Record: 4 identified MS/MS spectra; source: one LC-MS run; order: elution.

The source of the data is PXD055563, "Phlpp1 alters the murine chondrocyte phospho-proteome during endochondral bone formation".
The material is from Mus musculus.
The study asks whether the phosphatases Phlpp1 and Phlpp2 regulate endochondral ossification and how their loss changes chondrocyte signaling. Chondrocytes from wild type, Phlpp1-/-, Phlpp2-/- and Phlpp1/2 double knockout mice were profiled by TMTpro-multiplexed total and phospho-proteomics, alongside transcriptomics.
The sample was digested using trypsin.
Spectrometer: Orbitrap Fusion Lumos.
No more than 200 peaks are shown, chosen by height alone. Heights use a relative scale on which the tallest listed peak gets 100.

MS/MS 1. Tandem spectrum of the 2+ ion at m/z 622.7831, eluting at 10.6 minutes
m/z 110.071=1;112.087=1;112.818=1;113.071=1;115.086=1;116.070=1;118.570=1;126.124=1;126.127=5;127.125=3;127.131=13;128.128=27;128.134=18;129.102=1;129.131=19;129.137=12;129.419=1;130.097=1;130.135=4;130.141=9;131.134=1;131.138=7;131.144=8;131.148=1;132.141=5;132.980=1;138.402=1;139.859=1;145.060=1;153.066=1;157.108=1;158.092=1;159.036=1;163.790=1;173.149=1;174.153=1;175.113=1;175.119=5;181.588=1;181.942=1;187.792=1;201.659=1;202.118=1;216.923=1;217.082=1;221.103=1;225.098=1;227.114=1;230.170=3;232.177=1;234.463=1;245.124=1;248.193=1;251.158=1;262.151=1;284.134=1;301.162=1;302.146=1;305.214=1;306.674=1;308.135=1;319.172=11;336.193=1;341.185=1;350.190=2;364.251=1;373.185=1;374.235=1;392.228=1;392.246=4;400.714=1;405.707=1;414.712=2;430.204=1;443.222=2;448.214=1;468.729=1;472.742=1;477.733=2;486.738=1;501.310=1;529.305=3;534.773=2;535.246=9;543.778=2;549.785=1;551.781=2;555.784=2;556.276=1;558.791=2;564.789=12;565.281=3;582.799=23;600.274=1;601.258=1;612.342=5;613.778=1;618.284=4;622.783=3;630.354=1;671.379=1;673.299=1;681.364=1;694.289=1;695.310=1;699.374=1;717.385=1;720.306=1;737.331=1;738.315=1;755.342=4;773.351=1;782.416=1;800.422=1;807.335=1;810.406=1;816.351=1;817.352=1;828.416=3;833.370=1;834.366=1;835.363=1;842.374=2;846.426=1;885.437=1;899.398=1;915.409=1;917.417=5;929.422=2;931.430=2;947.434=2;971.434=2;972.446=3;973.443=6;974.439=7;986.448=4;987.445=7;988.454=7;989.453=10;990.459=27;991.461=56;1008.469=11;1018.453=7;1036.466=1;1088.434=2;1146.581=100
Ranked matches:
- (+304.21)-SHT(+79.97)SEGSR: firm, 99%
Intensity explained: 37%
Bonds covered: 7 of 7
Neutral mass: 1243.552 Da
Identified fragments: 110.071 immonium H, 112.087 immonium R-NH3, 126.124 reporter, 126.127 reporter, 127.125 reporter, 127.131 reporter, 128.128 reporter, 128.134 reporter, 129.131 reporter, 129.137 reporter, 130.135 reporter, 130.141 reporter, 131.134 reporter, 131.138 reporter, 131.144 reporter, 131.148 reporter, 132.141 reporter, 157.108 y_1-H2O, 158.092 y_1-NH3, 175.119 y_1, 245.124 y_2-NH3, 262.151 y_2, 301.162 y_3-H2O, 302.146 y_3-NH3, 305.214 whole tag, 319.172 y_3, 350.190 b_4-H3PO4++, 364.251 a_1, 392.246 b_1, 414.712 b_5-H3PO4++, 430.204 y_4-H2O, 443.222 b_6-H3PO4++, 448.214 y_4, 486.738 b_7-H3PO4++, 501.310 a_2, 529.305 b_2, 535.246 y_5, 612.342 b_3-H3PO4, 613.778 p-H2O++, 618.284 y_6-H3PO4, 622.783 p++, 699.374 b_4-H3PO4, 755.342 y_7-H3PO4, 828.416 b_5-H3PO4, 885.437 b_6-H3PO4

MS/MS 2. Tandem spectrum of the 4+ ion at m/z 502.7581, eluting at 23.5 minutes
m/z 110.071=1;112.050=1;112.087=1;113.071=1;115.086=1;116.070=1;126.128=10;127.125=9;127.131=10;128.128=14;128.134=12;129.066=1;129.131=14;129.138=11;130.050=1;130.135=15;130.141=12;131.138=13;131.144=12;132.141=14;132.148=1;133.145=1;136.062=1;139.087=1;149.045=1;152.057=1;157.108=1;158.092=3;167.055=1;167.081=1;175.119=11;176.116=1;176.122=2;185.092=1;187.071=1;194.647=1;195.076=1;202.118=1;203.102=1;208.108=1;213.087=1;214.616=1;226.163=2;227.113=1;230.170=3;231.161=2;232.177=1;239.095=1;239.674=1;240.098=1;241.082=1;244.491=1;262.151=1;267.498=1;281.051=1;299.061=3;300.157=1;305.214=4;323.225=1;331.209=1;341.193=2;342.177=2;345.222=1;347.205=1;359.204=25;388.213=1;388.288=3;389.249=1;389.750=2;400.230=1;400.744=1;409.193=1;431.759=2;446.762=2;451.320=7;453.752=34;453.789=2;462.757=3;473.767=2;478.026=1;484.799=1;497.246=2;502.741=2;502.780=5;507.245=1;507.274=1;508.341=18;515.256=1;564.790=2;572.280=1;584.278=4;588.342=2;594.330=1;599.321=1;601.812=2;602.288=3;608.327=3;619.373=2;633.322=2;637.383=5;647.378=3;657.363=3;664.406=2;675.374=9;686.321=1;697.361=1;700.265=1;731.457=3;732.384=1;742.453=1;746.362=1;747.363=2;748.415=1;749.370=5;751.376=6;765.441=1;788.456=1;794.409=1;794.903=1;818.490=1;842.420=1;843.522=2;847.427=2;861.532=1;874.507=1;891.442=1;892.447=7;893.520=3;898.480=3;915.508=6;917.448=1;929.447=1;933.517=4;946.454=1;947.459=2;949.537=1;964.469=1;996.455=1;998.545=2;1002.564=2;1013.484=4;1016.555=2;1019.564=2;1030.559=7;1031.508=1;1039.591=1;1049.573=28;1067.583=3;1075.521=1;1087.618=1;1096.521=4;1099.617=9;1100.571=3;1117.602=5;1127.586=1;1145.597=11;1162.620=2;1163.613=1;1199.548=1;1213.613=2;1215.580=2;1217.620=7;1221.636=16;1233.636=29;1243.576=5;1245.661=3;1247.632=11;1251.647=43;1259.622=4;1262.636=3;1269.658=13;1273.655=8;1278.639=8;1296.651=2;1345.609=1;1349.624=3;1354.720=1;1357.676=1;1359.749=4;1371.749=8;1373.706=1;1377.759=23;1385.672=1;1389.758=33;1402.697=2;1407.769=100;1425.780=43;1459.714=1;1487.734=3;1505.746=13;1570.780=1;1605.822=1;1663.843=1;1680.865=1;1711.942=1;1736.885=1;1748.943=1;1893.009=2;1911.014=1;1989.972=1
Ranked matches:
- (+304.21)-RNRS(+79.97)DTEQEGK(+304.21): good, 85%
- something else: speculative, 15%
Intensity explained: 26%
Bonds covered: 8 of 10
Neutral mass: 2007.003 Da
Identified fragments: 112.087 immonium R-NH3, 126.128 reporter, 127.125 reporter, 127.131 reporter, 128.128 reporter, 128.134 reporter, 129.131 reporter, 129.138 reporter, 130.135 reporter, 130.141 reporter, 131.138 reporter, 131.144 reporter, 132.141 reporter, 132.148 reporter, 133.145 reporter, 226.163 y_1++, 231.161 b_1++, 244.491 b_3+++, 300.157 b_4+++, 305.214 whole tag, 400.744 b_4-H3PO4++, 451.320 y_1, 507.245 b_5++, 508.341 y_2, 619.373 y_3-H2O, 637.383 y_3, 686.321 b_8++, 731.457 b_3, 748.415 y_4-NH3, 765.441 y_4, 915.508 b_5-H3PO4, 996.455 b_5-NH3, 1013.484 b_5, 1016.555 b_6-H3PO4, 1096.521 b_6-H2O, 1145.597 b_7-H3PO4, 1215.580 a_7, 1243.576 b_7, 1273.655 b_8-H3PO4, 1402.697 b_9-H3PO4, 1459.714 b_10-H3PO4

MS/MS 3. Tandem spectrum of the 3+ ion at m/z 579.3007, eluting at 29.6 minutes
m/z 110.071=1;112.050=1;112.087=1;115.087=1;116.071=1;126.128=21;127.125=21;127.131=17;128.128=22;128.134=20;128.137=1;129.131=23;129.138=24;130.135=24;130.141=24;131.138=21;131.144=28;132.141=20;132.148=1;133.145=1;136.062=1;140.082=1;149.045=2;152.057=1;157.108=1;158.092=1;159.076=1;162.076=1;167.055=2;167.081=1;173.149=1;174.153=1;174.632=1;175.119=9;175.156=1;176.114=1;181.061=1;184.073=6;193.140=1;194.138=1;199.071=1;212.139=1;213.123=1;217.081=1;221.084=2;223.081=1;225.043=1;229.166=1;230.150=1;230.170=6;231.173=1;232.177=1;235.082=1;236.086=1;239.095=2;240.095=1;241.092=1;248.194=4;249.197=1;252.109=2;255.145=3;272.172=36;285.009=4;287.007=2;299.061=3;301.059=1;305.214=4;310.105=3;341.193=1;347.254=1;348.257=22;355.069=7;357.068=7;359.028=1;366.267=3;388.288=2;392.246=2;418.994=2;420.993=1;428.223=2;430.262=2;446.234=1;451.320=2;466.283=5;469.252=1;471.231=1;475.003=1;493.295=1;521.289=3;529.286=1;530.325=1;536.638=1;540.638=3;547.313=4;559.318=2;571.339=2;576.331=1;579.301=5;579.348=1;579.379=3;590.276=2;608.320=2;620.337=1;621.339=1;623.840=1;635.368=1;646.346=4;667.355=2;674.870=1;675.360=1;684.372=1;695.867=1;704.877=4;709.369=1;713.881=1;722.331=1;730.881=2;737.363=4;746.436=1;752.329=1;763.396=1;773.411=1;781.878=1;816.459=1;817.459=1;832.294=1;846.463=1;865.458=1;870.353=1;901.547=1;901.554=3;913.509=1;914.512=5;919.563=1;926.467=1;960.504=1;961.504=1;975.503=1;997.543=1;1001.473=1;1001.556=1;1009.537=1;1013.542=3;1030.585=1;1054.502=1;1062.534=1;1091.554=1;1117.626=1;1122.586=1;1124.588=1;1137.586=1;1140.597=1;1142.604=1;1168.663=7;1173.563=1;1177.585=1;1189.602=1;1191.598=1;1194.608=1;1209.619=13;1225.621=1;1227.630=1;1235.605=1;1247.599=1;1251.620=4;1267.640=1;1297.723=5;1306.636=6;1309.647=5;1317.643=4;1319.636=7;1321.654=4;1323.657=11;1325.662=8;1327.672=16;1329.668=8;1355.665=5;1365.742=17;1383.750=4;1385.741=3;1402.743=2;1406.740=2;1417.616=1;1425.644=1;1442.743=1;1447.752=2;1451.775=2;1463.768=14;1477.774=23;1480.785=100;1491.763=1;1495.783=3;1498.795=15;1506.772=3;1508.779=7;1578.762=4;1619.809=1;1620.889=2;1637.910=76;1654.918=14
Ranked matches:
- (+304.21)-SESEK(+304.21)QS(+79.97)PR: good, 90%
Intensity explained: 38%
Bonds covered: 7 of 8
Neutral mass: 1734.880 Da
Identified fragments: 112.087 immonium R-NH3, 126.128 reporter, 127.125 reporter, 127.131 reporter, 128.128 reporter, 128.134 reporter, 128.137 reporter, 129.131 reporter, 129.138 reporter, 130.135 reporter, 130.141 reporter, 131.138 reporter, 131.144 reporter, 132.141 reporter, 132.148 reporter, 133.145 reporter, 157.108 y_1-H2O, 158.092 y_1-NH3, 175.119 y_1, 255.145 y_2-NH3, 272.172 y_2, 305.214 whole tag, 341.193 y_3-H3PO4, 392.246 b_1, 469.252 y_4-H3PO4, 493.295 a_2, 521.289 b_2, 559.318 y_7-H3PO4++, 576.331 b_5-H2O++, 579.301 p+++, 608.320 b_3, 623.840 y_8-H3PO4++, 709.369 a_4, 737.363 b_4, 901.554 y_5-H3PO4, 1117.626 y_7-H3PO4, 1297.723 b_6

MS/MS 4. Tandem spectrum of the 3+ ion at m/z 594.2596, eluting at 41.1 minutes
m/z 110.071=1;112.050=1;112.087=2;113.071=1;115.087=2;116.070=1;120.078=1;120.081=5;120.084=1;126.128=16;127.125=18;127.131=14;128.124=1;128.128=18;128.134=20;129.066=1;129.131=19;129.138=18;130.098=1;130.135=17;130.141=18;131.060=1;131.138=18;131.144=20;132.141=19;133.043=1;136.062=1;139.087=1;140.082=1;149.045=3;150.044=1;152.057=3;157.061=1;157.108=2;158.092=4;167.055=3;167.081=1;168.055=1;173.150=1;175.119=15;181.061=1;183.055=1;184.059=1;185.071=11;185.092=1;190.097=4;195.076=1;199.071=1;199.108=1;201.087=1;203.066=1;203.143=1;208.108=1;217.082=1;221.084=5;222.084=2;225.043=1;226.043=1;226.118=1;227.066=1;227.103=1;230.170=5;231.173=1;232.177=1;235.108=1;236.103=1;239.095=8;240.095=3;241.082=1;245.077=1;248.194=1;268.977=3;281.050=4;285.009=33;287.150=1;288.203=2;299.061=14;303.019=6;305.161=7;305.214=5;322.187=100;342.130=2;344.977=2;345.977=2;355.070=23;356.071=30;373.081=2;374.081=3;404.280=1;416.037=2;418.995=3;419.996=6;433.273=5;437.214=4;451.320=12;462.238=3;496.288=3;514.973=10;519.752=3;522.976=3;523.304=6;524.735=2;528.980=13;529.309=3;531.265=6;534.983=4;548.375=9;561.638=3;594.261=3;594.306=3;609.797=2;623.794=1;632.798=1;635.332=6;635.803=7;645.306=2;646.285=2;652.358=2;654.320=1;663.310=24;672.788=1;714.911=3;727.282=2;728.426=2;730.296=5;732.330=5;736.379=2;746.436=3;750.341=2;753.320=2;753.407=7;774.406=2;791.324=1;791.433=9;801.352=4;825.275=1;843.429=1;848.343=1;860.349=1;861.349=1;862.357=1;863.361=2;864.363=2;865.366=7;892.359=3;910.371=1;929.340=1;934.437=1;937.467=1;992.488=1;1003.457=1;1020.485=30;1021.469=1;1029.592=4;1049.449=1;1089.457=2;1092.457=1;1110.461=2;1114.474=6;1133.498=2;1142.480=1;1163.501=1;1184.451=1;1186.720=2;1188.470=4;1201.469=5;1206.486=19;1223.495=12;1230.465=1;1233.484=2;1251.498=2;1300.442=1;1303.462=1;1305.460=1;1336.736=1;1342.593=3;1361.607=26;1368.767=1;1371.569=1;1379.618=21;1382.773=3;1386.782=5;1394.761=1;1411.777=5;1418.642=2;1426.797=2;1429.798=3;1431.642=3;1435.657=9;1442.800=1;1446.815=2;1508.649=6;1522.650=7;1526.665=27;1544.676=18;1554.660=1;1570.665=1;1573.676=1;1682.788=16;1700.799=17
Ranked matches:
- (+304.21)-QSDRC(+57.02)S(+79.97)PEDFR: firm, 99%
Intensity explained: 46%
Bonds covered: 7 of 10
Neutral mass: 1779.757 Da
Identified fragments: 112.087 immonium R-NH3, 120.081 immonium F, 126.128 reporter, 127.125 reporter, 127.131 reporter, 128.124 reporter, 128.128 reporter, 128.134 reporter, 129.131 reporter, 129.138 reporter, 130.135 reporter, 130.141 reporter, 131.138 reporter, 131.144 reporter, 132.141 reporter, 133.043 immonium C(cam), 157.108 y_1-H2O, 158.092 y_1-NH3, 175.119 y_1, 305.161 y_2-NH3, 305.214 whole tag, 322.187 y_2, 342.130 internal PED, 433.273 b_1, 437.214 y_3, 524.735 y_8-H3PO4++, 594.261 p+++, 623.794 b_8-H3PO4++, 635.332 b_3, 646.285 y_5-NH3, 663.310 y_5, 672.788 b_8++, 730.296 b_9++, 732.330 y_6-H3PO4, 774.406 b_4-NH3, 791.433 b_4, 892.359 y_7-H3PO4, 934.437 b_5-NH3, 1020.485 b_6-H3PO4, 1361.607 b_9-H3PO4